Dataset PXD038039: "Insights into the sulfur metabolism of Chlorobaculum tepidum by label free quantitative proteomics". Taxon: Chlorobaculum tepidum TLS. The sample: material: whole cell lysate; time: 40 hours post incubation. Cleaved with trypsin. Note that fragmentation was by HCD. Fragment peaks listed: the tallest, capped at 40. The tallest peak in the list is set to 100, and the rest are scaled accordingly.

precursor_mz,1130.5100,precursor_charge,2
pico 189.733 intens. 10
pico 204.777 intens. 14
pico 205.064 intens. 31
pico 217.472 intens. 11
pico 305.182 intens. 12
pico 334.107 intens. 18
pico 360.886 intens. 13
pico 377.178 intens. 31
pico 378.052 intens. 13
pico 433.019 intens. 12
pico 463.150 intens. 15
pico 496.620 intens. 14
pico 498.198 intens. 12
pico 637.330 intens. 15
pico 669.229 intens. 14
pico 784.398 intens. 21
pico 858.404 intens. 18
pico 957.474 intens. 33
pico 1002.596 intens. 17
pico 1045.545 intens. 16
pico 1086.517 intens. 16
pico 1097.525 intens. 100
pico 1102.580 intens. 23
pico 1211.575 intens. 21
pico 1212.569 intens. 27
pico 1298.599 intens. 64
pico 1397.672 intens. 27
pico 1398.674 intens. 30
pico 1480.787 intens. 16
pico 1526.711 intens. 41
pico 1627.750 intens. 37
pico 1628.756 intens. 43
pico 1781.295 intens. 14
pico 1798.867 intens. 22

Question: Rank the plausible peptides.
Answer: M[Oxidation]GEEGLTEVSNPSEFFISDR 0.99

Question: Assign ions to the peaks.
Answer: b2 = 205.064, b3 = 334.107, y3 = 377.178, b4 = 463.150, y5 = 637.330, y6 = 784.398, y9 = 1097.525, y10 = 1211.575, y10 M+1 = 1212.569, y11 = 1298.599, y12 = 1397.672, y12 M+1 = 1398.674, y13 = 1526.711, y14 = 1627.750, y14 M+1 = 1628.756